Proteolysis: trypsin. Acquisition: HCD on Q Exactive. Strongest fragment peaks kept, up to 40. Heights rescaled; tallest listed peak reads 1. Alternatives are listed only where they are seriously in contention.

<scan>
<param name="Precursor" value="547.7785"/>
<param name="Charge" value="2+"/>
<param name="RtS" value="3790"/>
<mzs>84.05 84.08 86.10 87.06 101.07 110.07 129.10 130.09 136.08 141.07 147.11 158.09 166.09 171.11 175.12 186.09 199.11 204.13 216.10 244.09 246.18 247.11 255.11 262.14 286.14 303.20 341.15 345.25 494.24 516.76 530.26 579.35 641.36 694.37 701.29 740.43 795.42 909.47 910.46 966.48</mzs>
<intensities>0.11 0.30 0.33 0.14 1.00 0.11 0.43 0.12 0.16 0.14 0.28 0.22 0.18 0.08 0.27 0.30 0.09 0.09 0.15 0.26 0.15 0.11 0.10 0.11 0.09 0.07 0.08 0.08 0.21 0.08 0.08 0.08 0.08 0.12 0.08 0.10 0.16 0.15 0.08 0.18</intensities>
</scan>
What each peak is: 147.11 is y1+ +K, 246.18 is y2+ +V, 345.25 is y3+ +V, 579.35 is y5+ +AY, 694.37 is y6+ +D, 795.42 is y7+ +T, 909.47 is y8+ +N, 966.48 is y9+ +G, 186.09 is b2+ +[+57.0215]-AG, 129.10 is y1-H2O+, 130.09 is y1-NH3+, 101.07 is a1+, 158.09 is a2+, 216.10 is NT internal, 84.08 is immonium K-NH3, 87.06 is immonium N, 136.08 is immonium Y
Peptide: [+57.0215]-AGNTDAYVVK (85%)
PTMs: carbamidomethylation on the N-terminus
Calculated monoisotopic mass: 1093.5404 Da
Backbone bonds with an ion: 8 of 9
Stretches of unproven order: A6-Y7